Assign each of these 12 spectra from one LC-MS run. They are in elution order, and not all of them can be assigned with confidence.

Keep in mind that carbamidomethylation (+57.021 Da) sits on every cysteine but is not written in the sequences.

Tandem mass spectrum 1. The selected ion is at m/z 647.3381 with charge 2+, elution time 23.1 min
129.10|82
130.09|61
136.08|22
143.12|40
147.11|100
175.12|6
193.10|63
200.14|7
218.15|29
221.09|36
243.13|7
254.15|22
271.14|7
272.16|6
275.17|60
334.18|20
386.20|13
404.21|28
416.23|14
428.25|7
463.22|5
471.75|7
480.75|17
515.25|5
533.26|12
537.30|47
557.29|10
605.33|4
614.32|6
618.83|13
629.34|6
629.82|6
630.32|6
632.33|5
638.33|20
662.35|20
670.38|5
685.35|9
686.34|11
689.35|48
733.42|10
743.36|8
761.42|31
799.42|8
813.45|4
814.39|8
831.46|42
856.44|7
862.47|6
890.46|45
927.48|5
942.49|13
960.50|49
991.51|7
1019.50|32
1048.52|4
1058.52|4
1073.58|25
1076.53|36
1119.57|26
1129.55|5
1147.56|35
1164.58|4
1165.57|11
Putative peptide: GYIEKGIEEGAK (very strong, 99%)
Elemental formula: C57H92N14O20
Precursor mass error: +0.3 ppm
Order taken from the database: K5-I7
Marked peaks:
129.10 y1-H2O
130.09 y1-NH3
136.08 immonium Y
147.11 y1
193.10 a2
200.14 y2-H2O
218.15 y2
221.09 b2
243.13 int. IE
275.17 y3
334.18 b3
386.20 y4-H2O
404.21 y4
416.23 y8++
428.25 int. IEKG
463.22 b4
471.75 y9-H2O++
480.75 y9++
515.25 y5-H2O
533.26 y5
537.30 y10++
618.83 y11++
630.32 b6-H2O
638.33 parent-H2O++
685.35 y7-H2O
733.42 a7
761.42 b7
813.45 y8-H2O
831.46 y8
862.47 a8
890.46 b8
942.49 y9-H2O
960.50 y9
991.51 a9
1019.50 b9
1048.52 a10
1058.52 b10-H2O
1073.58 y10
1076.53 b10
1119.57 a11
1129.55 b11-H2O
1147.56 b11

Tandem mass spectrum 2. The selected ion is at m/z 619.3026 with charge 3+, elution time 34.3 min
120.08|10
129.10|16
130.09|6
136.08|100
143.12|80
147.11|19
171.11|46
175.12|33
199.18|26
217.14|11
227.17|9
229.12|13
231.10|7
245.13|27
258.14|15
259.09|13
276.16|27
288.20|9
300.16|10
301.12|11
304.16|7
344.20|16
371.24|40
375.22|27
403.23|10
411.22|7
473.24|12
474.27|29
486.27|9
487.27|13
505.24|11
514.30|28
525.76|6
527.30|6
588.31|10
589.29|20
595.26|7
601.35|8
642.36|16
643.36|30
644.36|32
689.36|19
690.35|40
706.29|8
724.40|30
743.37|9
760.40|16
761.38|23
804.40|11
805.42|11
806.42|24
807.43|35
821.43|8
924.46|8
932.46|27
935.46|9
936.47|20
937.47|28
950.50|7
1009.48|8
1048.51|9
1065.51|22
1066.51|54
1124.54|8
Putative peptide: LIYHYNQYATN[Deamidated]AVER (strong, 95%)
Elemental formula: C84H122N22O26
Precursor mass error: -2.2 ppm
Order taken from the database: Y3-H4, Y5-N6
Marked peaks:
136.08 immonium Y
175.12 y1
199.18 a2
227.17 b2
300.16 int. AVE
304.16 y2
403.23 y3
474.27 y4
527.30 b4
589.29 y5
690.35 y6
743.37 y7-H2O
761.38 y7
804.40 b6
924.46 y8
932.46 b7

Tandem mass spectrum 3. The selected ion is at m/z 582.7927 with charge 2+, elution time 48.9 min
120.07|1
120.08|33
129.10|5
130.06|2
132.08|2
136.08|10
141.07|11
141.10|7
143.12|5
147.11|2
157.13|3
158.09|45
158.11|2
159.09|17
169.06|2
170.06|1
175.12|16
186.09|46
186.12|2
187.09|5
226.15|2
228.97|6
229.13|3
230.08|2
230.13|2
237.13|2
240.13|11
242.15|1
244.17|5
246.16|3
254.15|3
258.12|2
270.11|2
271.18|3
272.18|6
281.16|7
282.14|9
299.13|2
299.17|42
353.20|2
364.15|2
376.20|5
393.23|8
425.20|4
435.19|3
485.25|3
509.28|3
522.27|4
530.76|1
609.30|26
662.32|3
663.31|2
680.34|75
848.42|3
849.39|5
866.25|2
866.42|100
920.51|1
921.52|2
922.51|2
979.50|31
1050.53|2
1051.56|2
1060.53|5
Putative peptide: unidentified

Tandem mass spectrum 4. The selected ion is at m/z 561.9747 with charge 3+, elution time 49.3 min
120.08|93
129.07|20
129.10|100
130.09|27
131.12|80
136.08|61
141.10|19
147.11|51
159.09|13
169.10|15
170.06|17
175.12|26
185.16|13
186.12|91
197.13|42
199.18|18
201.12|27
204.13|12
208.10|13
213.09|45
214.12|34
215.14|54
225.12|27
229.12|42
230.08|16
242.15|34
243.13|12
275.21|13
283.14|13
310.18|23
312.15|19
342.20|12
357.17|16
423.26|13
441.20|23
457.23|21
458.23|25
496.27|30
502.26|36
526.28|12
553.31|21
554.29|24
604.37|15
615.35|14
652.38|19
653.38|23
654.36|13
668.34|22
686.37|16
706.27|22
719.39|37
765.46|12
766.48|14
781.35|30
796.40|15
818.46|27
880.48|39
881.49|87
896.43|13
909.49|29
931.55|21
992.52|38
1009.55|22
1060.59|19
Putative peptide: QIAPDVELVDTDLKK (very strong, 99%)
Elemental formula: C74H126N18O26
Precursor mass error: -4.0 ppm
Order taken from the database: Q1-I2, P4-V6, T11-L13
Marked peaks:
129.10 y1-H2O
130.09 y1-NH3
147.11 y1
225.12 b2-NH3
242.15 b2
275.21 y2
604.37 y5
686.37 y12++
719.39 y6
818.46 y7
931.55 y8
1060.59 y9

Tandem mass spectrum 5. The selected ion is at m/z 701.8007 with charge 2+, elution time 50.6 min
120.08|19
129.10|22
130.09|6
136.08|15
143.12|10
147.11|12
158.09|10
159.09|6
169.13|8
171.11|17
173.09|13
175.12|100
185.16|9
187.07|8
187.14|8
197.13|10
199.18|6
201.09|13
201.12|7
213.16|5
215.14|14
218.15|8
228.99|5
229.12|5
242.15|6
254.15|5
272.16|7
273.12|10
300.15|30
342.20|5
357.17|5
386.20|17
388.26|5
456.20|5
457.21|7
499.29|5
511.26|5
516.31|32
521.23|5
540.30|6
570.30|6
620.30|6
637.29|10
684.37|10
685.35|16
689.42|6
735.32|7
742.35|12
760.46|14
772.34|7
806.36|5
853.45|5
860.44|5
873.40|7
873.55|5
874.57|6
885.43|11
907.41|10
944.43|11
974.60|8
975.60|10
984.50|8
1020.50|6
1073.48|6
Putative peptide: AEEEAMSN[Deamidated]AFFR (strong, 95%)
Elemental formula: C60H87N15O22S
Precursor mass error: -0.2 ppm
Order taken from the database: A1-E2, S7-N8, A9-F11
Marked peaks:
120.08 immonium F
158.09 y1-NH3
173.09 a2
175.12 y1
201.09 b2
540.30 y4
742.35 y6
873.40 y7
944.43 y8
1073.48 y9

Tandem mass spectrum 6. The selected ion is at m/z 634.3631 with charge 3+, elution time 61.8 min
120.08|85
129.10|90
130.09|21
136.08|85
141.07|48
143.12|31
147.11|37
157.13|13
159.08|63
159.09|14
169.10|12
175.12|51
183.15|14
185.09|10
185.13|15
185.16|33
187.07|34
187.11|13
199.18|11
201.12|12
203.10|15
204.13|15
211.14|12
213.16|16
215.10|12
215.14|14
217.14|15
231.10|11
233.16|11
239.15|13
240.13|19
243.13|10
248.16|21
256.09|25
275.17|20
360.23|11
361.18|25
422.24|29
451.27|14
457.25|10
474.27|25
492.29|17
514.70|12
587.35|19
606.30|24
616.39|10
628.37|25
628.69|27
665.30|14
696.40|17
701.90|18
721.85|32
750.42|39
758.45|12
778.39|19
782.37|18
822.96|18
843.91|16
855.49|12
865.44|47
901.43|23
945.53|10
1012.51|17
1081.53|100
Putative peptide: QKEIAEVLK[Methyl]QLDMLTK (very weak, 20%) or QKEIAEVLKQLD[Methyl]MLTK (very weak, 10%) or QKEIAE[Methyl]VLKQLDMLTK (very weak, 5%)
The fragments leave the site open.
Marked peaks (first sequence):
120.08 b2-H2O++
129.10 y1-H2O
130.09 y1-NH3
147.11 y1
185.09 b3-NH3++
239.15 b2-H2O
240.13 b2-NH3
248.16 y2
474.27 y4-H2O
492.29 y4
628.37 parent-H2O+++
628.69 parent-NH3+++
696.40 b12-H2O++
701.90 y12++
758.45 y13++
822.96 y14++

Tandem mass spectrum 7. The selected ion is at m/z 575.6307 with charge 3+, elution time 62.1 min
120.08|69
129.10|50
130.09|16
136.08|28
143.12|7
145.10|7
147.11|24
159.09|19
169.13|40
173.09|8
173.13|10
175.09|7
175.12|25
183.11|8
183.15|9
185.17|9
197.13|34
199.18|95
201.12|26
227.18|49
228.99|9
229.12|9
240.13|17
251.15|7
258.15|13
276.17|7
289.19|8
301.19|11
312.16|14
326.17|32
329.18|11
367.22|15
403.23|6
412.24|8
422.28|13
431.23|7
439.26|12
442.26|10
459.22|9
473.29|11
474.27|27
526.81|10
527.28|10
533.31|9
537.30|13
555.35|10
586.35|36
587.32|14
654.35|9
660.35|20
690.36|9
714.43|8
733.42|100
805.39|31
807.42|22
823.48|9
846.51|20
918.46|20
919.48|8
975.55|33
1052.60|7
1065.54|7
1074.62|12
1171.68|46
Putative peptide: TRPTAYN[Deamidated]LFWAIDR (very strong, 99%)
Elemental formula: C80H117N21O22
Precursor mass error: +1.2 ppm
Order taken from the database: T1-Y6, I12-D13
Marked peaks:
120.08 immonium F
136.08 immonium Y
159.09 immonium W
175.12 y1
403.23 y3
474.27 y4
660.35 y5
690.36 b6
805.39 b7
807.42 y6
918.46 b8
1065.54 b9

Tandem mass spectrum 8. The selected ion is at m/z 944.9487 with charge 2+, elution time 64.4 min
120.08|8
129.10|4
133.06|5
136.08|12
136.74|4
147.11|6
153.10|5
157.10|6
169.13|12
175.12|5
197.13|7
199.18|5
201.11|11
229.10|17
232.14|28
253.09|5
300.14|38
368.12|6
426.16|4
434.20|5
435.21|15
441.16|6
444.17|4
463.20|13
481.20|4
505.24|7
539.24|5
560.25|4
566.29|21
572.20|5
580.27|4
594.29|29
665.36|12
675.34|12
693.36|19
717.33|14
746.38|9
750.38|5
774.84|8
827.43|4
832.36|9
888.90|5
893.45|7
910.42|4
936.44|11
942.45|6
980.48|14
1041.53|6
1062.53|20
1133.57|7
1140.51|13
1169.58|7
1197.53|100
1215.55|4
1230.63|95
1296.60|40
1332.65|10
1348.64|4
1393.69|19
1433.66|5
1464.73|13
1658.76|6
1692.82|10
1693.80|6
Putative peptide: SPDGSLYQVDYAFEAVK (strong, 95%)
Elemental formula: C86H125N19O29
Precursor mass error: -3.3 ppm
Order taken from the database: S1-S5, Y11-V16
Marked peaks:
120.08 immonium F
129.10 y1-H2O
136.08 immonium Y
147.11 y1
157.10 a2
426.16 b5-H2O
444.17 b5
539.24 b6-H2O
827.43 y7
936.44 parent-NH3++
942.45 y8
1041.53 y9
1169.58 y10
1332.65 y11

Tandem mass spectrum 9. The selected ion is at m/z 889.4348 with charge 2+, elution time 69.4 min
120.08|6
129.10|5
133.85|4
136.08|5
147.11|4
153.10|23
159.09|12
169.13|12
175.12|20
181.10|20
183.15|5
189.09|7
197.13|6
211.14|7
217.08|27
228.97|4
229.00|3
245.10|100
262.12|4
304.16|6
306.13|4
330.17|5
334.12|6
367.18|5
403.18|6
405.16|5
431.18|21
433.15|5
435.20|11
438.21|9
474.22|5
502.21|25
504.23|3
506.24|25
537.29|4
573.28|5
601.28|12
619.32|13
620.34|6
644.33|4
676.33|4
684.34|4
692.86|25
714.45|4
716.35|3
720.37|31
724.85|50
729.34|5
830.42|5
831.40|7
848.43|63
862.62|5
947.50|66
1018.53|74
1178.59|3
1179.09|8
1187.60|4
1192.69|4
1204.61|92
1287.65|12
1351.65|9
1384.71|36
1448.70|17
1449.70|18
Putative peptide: unidentified

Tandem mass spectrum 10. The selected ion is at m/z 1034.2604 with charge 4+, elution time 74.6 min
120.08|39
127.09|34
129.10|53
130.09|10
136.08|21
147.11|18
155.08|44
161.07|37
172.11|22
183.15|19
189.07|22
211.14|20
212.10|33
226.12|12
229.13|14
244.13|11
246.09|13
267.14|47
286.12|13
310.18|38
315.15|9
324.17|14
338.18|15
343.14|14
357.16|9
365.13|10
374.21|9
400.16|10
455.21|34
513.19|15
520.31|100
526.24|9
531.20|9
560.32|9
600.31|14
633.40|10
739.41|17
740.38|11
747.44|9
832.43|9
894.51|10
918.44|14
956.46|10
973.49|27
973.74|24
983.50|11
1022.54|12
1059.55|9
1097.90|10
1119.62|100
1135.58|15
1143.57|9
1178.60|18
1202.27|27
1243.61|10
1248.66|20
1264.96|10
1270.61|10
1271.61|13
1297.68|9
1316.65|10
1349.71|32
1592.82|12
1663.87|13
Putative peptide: GMGPGIAELDIEERPSEPIAIFM[Oxidation]ADKTEPGAFNLPLYK as its M+1 isotope (moderate, 65%) or GMGP[Oxidation]GIAELDIEERPSEPIAIFMADKTEPGAFNLPLYK as its M+1 isotope (very weak, 10%) or GMGPGIAELDIEERP[Oxidation]SEPIAIFMADKTEPGAFNLPLYK as its M+1 isotope (very weak, 5%) or GMGPGIAELDIEERPSEP[Oxidation]IAIFMADKTEPGAFNLPLYK as its M+1 isotope (very weak, 5%)
The fragments leave the site open.
Marked peaks (first sequence):
120.08 immonium F
127.09 int. GP-CO
129.10 y1-H2O
130.09 y1-NH3
136.08 immonium Y
147.11 y1
155.08 int. GP
161.07 a2
183.15 int. PI-CO
189.07 b2
211.14 int. PI
212.10 int. GPG
226.12 int. PGA
244.13 int. DK
246.09 b3
286.12 int. MGP
310.18 y2
315.15 a4
343.14 b4
374.21 int. PLY
400.16 b5
520.31 y4
560.32 y10++
600.31 int. PGAFNL
633.40 y5
739.41 y13++
747.44 y6
832.43 y15++
894.51 y7
1119.62 y10
1248.66 y11
1349.71 y12
1592.82 y14
1663.87 y15

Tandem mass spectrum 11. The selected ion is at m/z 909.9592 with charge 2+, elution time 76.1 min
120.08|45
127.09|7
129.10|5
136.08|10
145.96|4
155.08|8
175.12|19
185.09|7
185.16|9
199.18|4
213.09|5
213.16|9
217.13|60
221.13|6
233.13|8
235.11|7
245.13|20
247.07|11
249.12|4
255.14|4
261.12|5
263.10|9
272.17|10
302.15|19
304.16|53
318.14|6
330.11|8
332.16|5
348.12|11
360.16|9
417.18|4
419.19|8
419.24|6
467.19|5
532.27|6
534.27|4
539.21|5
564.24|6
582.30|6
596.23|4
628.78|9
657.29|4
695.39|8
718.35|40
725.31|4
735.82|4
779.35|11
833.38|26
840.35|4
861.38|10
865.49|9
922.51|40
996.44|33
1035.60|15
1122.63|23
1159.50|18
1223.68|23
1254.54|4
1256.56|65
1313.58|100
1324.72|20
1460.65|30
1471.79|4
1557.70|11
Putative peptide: no confident match

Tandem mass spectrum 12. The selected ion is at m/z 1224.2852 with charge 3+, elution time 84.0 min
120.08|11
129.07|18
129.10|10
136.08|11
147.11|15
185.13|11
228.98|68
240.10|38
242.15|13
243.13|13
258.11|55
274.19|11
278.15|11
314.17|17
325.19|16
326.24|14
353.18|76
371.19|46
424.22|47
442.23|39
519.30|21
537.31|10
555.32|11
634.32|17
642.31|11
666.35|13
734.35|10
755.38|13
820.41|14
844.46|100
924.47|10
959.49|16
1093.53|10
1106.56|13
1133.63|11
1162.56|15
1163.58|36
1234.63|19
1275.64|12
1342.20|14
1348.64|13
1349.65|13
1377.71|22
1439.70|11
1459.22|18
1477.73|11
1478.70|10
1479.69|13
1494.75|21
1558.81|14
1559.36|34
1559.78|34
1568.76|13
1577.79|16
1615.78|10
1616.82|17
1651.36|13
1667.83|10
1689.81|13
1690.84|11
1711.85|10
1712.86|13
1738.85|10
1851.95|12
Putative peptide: EQLAIEAYANALESLVMILVENAGFDPIDQLMK plus a sodium ion in place of a proton (+21.982 Da), site not determined (strong, 90%)
Marked peaks:
120.08 immonium F
129.07 int. AG
129.10 y1-H2O
136.08 immonium Y
147.11 y1
185.13 int. LA
240.10 b2-H2O
242.15 int. QL
243.13 int. IE
258.11 b2
278.15 y2
314.17 int. AIE
326.24 int. ILV
353.18 b3-H2O
371.19 b3
424.22 b4-H2O
442.23 b4
519.30 y4
537.31 b5-H2O
555.32 b5
634.32 y5
666.35 b6-H2O
755.38 b7
844.46 y7
959.49 y8
1106.56 y9
1163.58 y10
1234.63 y11
1275.64 y23-H2O++
1348.64 y12
1349.65 y12 iso1
1616.82 b15
1711.85 y15
1712.86 y15 iso1

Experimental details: The sample: organism: Metallosphaera javensis; material: whole cells; treatment: none (host monoculture). The protein sample was treated with trypsin for digestion. Peptides were fragmented with HCD and the spectra were recorded on Orbitrap Exploris 480.